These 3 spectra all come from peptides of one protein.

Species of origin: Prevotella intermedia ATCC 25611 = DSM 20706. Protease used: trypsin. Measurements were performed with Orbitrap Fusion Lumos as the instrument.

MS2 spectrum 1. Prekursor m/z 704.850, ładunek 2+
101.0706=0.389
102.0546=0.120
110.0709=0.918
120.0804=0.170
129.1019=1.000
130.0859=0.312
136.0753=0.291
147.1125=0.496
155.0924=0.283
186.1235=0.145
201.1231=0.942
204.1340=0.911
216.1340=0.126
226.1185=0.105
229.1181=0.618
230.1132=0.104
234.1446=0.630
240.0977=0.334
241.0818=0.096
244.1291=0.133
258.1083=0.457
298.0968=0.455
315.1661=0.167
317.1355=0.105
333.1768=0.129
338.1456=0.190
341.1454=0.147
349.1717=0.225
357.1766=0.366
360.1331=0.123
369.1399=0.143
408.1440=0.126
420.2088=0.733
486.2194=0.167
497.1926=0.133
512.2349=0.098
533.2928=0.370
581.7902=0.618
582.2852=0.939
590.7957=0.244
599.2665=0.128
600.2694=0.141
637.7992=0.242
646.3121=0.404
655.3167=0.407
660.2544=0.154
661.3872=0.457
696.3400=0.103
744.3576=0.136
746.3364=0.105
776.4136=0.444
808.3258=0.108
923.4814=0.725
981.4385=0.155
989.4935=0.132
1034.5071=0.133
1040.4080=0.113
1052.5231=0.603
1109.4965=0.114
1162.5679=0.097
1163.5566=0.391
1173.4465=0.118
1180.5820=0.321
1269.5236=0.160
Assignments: 101.0706 [Q immonium]; 102.0546 [E immonium]; 120.0804 [F immonium]; 129.1019 [y1-H2O]; 130.0859 [y1-NH3]; 147.1125 [y1]; 186.1235 [y2-H2O]; 201.1231 [a2]; 204.1340 [y2]; 216.1340 [DK-CO internal]; 229.1181 [b2]; 230.1132 [EQ-CO internal]; 240.0977 [EQ-H2O internal]; 244.1291 [DK internal]; 258.1083 [EQ internal]; 315.1661 [y3-H2O]; 333.1768 [y3]; 357.1766 [b3]; 420.2088 [y4]; 486.2194 [b4]; 533.2928 [y5]; 581.7902 [y10-H2O++]; 582.2852 [y10-NH3++]; 590.7957 [y10++]; 646.3121 [y11-H2O++]; 655.3167 [y11++]; 661.3872 [y6]; 696.3400 [precursor-NH3++]; 776.4136 [y7]; 923.4814 [y8]; 989.4935 [b8]; 1034.5071 [y9-H2O]; 1052.5231 [y9]; 1162.5679 [y10-H2O]; 1163.5566 [y10-NH3]; 1180.5820 [y10]
Leading candidate: VEQEFDKISEGK - almost certain, 99%
Further peaks fit a co-eluting peptide: HC[+57.0215]QAYFSYDSK/2 at m/z 703.29, with 234.1446 [y2]; 298.0968 [b2]; 349.1717 [y3]; 497.1926 [b4]; 512.2349 [y4]; 599.2665 [y5]; 660.2544 [b5]; 746.3364 [y6]

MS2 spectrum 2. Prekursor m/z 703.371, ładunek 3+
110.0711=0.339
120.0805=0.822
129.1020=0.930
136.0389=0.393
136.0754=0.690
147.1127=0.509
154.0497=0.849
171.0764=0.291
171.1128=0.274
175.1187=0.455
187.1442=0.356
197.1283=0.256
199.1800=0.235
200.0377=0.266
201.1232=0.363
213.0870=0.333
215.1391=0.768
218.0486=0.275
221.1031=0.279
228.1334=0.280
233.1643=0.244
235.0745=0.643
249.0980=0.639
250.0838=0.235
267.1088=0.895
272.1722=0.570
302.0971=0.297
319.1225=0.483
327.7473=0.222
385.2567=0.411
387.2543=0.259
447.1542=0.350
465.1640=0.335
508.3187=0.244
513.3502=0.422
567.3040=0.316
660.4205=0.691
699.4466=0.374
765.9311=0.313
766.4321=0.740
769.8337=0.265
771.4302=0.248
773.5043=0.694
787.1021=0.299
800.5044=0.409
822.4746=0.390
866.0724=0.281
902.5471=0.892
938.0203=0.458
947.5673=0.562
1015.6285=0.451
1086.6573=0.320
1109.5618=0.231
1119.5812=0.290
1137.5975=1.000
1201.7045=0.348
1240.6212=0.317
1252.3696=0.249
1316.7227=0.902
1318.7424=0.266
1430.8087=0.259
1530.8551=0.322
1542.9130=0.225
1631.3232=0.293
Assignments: 120.0805 [F immonium]; 171.0764 [b2-CH4SO]; 175.1187 [y1]; 235.0745 [b2]; 272.1722 [y2]; 302.0971 [DDA internal]; 385.2567 [y3]; 387.2543 [y6++]; 447.1542 [b4-H2O]; 465.1640 [b4]; 508.3187 [y8++]; 513.3502 [y4]; 660.4205 [y5]; 765.9311 [y13++]; 773.5043 [y6]; 822.4746 [y14++]; 902.5471 [y7]; 1015.6285 [y8]; 1086.6573 [y9]; 1201.7045 [y10]; 1316.7227 [y11]; 1530.8551 [y13]
Leading candidate: SM[+15.9949]ETLTLDDALELFKLPR - almost certain, 99%

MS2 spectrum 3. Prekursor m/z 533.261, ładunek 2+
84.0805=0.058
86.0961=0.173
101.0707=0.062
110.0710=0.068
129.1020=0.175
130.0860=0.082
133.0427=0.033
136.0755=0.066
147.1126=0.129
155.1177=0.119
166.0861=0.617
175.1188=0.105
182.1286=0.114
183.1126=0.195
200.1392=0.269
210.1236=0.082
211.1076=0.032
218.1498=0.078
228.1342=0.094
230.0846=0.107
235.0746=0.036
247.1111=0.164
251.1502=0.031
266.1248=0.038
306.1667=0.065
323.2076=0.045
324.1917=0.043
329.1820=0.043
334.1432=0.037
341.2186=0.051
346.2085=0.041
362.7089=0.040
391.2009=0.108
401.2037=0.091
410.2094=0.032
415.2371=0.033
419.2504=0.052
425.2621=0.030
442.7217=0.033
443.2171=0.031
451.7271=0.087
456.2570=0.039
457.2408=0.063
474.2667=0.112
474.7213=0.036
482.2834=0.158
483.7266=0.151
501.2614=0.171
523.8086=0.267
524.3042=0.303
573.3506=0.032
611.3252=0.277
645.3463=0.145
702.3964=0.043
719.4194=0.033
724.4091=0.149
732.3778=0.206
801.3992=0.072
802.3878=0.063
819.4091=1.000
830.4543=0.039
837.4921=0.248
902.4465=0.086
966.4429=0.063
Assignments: 86.0961 [L/I immonium]; 110.0710 [H immonium]; 136.0755 [Y immonium]; 175.1188 [y1]; 183.1126 [b2-CH4SO]; 247.1111 [b2]; 334.1432 [b3]; 401.2037 [y7-H2O++]; 410.2094 [y7++]; 425.2621 [y3]; 451.7271 [y8-CH4SO++]; 474.7213 [y8-H2O++]; 482.2834 [y4]; 483.7266 [y8++]; 501.2614 [precursor-CH4SO++]; 645.3463 [y5]; 732.3778 [y6]; 801.3992 [y7-H2O]; 802.3878 [y7-NH3]; 819.4091 [y7]; 902.4465 [y8-CH4SO]; 966.4429 [y8]
Leading candidate: VM[+15.9949]SSYGHIR - almost certain, 99%

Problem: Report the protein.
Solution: DNA topoisomerase 1 (topA, A0A2D3L6X6).

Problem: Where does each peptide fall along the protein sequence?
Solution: VMSSYGHIR (46-54), VEQEFDKISEGK (573-584), SMETLTLDDALELFKLPR (661-678).

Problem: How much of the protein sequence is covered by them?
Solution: That is 39 of 800 residues, so 5%.